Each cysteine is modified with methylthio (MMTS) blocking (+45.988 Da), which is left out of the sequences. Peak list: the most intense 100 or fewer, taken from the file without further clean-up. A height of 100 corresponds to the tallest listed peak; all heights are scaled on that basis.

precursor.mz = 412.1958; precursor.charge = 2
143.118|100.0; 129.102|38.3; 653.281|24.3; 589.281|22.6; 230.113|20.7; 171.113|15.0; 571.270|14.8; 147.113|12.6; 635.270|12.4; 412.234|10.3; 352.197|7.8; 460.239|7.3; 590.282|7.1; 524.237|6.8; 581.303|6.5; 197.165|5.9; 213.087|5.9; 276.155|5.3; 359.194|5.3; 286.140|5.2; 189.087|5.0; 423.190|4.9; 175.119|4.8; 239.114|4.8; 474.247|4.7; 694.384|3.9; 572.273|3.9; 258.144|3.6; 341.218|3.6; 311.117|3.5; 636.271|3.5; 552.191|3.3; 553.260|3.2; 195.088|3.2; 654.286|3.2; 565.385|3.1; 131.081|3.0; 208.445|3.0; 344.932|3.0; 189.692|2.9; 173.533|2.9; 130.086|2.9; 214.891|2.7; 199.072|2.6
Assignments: 147.11 y1 +K, 276.16 y2 +E, 423.19 y3 +M(ox), 524.24 y4 +T, 653.28 y5 +E, 171.11 b2 +GI, 129.10 y1-H2O, 130.09 y1-NH3, 258.14 y2-H2O, 359.19 y3-CH4SO, 460.24 y4-CH4SO, 589.28 y5-CH4SO, 635.27 y5-H2O, 143.12 a2, 590.28 y5-CH4SO M+1, 636.27 y5-H2O M+1, 654.29 y5 M+1
Leading candidate: GIETM(ox)EK, 90%
Chemical formula: C33H58N8O14S | Mass error: -2.8 ppm | Intensity explained: 66% | Bond coverage: 5 of 6 | Protein match: Uncharacterized protein (AXG93_1823s1020, A0A176VWK6) | Location: 1019-1025 | Taxon: Marchantia polymorpha | Order not fixed by the main ion series: G1-I2

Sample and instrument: Sampled organism(s): Marchantia polymorpha. Cleaved with trypsin. Fragmentation was carried out by HCD, with Orbitrap Exploris 480 as the instrument.